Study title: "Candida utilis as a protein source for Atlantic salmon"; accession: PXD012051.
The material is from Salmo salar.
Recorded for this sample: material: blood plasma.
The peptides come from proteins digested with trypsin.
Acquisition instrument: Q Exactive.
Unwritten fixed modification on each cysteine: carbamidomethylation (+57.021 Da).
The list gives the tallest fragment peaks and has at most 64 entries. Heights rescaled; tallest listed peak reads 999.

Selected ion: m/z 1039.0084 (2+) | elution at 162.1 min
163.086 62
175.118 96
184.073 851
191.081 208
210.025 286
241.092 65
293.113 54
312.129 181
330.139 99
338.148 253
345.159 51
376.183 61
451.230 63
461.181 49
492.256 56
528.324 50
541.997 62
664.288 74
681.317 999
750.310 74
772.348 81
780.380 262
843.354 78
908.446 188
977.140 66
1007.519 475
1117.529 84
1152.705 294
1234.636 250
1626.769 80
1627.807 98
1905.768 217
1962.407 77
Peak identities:
  175.118 y1
  681.317 y5
  780.380 y6
  908.446 y7
  1007.519 y8
  1234.636 y10
  1626.769 y13
  191.081 b1
  338.148 b2
  451.230 b3
  843.354 b6
  664.288 y5-17
  163.086 a1
  376.183 FID internal
Match: (+43.01)-FFIDNYNIVQVPMMFR (prob. 0.90)
Modifications: carbamylation on the N-terminus | Precursor error: +2.9 ppm | Bonds covered: 9 of 15 | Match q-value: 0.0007 | Species: Salmo salar